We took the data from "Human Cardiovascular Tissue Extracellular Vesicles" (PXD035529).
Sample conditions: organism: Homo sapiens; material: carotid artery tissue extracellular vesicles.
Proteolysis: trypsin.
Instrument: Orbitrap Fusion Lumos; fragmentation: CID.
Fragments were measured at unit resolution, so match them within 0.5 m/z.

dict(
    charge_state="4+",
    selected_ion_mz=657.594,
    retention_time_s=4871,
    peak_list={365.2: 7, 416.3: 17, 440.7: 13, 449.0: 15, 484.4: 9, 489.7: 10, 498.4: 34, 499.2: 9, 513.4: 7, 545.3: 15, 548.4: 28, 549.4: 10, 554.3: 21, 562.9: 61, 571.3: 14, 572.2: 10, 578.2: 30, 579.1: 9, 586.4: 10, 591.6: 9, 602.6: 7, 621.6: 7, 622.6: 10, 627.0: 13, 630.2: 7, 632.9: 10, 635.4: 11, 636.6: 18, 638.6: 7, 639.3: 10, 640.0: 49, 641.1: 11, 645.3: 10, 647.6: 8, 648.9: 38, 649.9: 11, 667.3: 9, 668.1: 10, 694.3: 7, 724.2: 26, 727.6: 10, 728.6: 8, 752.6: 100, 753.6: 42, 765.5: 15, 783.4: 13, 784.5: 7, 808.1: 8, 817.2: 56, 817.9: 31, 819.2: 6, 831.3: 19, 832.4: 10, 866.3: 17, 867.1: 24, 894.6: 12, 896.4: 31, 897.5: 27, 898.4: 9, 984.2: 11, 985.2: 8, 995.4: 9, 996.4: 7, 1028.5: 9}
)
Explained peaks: 548.4 = y5+, 667.3 = y12++, 724.2 = y13++, 752.6 = y14++, 817.2 = y15++, 783.4 = b7+, 896.4 = b8+, 449.0 = b8++, 995.4 = b9+, 498.4 = b9++, 562.9 = b10++, 591.6 = b11++, 984.2 = b18++, 694.3 = b19+++, 765.5 = b7-H2O+, 549.4 = y5+ 13C, 784.5 = b7+ 13C
Possible sequences:
1) VIHDNFGIVEGLM[Oxidation]TTVH[Oxidation]AITATQK (prob. 35%)
2) another sequence or form (prob. 65%)
Observed mass: 2626.347 Da